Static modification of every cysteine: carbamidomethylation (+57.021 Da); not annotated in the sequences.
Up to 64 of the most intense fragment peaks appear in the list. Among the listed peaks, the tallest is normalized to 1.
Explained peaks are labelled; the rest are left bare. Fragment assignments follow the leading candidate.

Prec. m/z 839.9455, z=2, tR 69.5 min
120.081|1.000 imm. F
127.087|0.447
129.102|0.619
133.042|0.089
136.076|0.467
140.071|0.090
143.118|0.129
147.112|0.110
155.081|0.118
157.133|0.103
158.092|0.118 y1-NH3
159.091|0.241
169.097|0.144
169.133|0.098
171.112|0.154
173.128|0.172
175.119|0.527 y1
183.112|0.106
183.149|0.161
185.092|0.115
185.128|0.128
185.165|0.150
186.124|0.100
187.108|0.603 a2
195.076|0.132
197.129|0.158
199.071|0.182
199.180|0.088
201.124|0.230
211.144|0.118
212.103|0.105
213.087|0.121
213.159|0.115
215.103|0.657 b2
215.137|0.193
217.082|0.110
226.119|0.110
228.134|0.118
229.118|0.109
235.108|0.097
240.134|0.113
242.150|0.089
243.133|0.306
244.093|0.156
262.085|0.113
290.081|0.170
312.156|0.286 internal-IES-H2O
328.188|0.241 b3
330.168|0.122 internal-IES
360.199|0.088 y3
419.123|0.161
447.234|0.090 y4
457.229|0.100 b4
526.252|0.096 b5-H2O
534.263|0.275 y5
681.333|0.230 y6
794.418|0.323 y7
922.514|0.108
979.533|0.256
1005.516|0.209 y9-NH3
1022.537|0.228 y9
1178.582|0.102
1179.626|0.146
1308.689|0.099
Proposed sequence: DVIESIGK(carb)LFSSNAR
Posterior probability: 70%
Precursor neutral mass: 1677.876 Da

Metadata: Protease used: trypsin. MS2 fragmentation method: HCD.